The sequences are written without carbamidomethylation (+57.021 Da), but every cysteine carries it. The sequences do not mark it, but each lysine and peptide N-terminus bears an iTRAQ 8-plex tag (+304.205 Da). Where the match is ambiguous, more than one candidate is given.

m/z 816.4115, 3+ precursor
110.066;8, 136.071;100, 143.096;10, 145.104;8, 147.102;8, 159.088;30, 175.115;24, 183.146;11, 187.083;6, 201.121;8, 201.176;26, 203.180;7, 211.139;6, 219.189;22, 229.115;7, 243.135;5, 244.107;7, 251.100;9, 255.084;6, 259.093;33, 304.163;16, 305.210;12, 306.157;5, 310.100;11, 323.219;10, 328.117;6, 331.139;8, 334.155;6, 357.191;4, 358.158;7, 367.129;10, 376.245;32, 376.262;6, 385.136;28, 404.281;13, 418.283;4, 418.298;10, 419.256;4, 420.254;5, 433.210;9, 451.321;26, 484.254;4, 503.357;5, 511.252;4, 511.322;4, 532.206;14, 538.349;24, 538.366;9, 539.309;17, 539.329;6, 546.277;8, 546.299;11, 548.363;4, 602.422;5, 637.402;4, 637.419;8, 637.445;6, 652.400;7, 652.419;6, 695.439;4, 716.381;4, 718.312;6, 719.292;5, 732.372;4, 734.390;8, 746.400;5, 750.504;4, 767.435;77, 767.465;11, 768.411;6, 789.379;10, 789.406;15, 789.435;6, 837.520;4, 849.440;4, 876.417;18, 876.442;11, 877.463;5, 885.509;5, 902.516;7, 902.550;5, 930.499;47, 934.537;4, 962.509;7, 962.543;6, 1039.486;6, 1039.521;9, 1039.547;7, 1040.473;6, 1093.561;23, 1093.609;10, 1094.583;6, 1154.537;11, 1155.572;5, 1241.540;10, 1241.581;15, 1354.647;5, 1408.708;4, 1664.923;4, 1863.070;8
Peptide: AYLDYYLSDYSGWLEER, probability 0.99
Elemental formula: C107[13C]7H159N24[15N]O35
Monoisotopic mass: 2446.1636 Da
Mass error: +20.1 ppm
Matched intensity: 28%
Backbone bonds with an ion: 15 of 16
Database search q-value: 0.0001
From protein: Tetraspanin-3 (Ahy_B08g094125, A0A444Y864)
Taxon: Arachis hypogaea
Measured neutral mass: 2446.213 Da
Explained peaks: {"y2": 304.163, "int(GWL)": 357.191, "b1": 376.245, "y3": 433.210, "y8-H2O^2": 511.252, "a2": 511.322, "b2": 539.309, "y4": 546.299, "b3": 652.400, "y5": 732.372, "b4": 767.435, "y6": 789.379, "y7": 876.417, "b5": 930.499, "y8": 1039.486, "b6": 1093.561, "y9": 1154.537, "y10": 1241.540, "y11": 1354.647, "b9": 1408.708}

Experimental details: Sample species: Arachis hypogaea. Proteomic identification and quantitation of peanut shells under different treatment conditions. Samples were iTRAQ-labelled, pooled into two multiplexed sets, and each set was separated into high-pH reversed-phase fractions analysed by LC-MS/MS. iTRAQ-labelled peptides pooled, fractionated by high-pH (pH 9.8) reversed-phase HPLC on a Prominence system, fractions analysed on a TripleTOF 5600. Digestion protease: trypsin. MS instrument: TripleTOF 5600.